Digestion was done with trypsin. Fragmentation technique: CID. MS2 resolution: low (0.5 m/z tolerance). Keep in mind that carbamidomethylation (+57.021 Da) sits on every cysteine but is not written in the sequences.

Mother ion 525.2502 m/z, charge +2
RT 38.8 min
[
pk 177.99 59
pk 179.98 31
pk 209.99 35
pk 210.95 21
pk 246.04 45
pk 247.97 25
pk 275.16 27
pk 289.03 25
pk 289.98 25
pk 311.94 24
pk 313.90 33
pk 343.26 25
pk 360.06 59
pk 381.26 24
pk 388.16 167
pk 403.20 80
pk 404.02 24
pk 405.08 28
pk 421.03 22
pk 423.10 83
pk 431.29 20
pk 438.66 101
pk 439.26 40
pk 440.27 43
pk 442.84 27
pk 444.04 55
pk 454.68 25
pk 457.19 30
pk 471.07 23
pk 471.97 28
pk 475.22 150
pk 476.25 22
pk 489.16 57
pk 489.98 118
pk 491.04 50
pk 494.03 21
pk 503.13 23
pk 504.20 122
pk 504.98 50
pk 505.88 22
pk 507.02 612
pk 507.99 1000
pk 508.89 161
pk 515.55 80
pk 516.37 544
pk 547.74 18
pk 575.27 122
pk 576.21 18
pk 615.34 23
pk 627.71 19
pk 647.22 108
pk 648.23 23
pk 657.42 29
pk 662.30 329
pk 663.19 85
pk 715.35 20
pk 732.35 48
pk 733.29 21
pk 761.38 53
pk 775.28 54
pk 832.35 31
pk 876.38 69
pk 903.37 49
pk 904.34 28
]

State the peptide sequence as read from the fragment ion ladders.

The uncharged mass of the precursor at m/z 525.2502 (2+) is 1048.486 Da.

The y-ion series, read from the C-terminus, with a start of 19.018 (water plus a proton):
y(n) 275.16: +256.14 = tentatively K/Q + K/Q
y(n) 403.20: +128.04 = a gap, perhaps K/Q, or A + G
y(n) 504.20: +101.00 = T
y(n) 575.27: +71.07 = A
y(n) 662.30: +87.03 = S
y(n) 761.38: +99.08 = V
y(n) 876.38: +115.00 = D
From: last y ion; to: whole peptide (MH+); difference: 173.11 = a stretch of undetermined residues

The b series is read from the N-terminus and starts from a proton (1.007):
b2 289.03: +288.02 = a gap, perhaps C(+57.02) + K/Q
b3 388.16: +99.13 = V
b4 475.22: +87.06 = S
b6 647.22: +172.00 = a gap, perhaps A + T, or D + G
b(n) 775.28: +128.06 = a gap, perhaps K/Q, or A + G
b(n) 832.35: +57.07 = G
b(n) 903.37: +71.02 = A
Step from the last b ion to MH+ less water: 128.11 = K/Q

The steps fix [173.11 Da]DVSAT[128.06 Da]GA(K/Q), where a mass stands for residues that they leave open.

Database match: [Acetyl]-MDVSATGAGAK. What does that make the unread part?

173.11 Da is [Acetyl]-M, whose residues add up to 173.051.
128.06 Da is GA, whose residues add up to 128.059.
Total: 1048.486 Da calculated, 1048.486 Da from the precursor.

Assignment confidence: almost certain, 99%
Peak labels:
275.16  y3
289.03  b2
360.06  a3
388.16  b3
403.20  y5
404.02  y5 isotope
438.66  y10(2+)
457.19  b4-18
475.22  b4
476.25  b4 isotope
504.20  y6
516.37  parent-18(2+)
575.27  y7
576.21  y7 isotope
647.22  b6
648.23  b6 isotope
662.30  y8
663.19  y8 isotope
761.38  y9
775.28  b8
832.35  b9
876.38  y10
903.37  b10
904.34  b10 isotope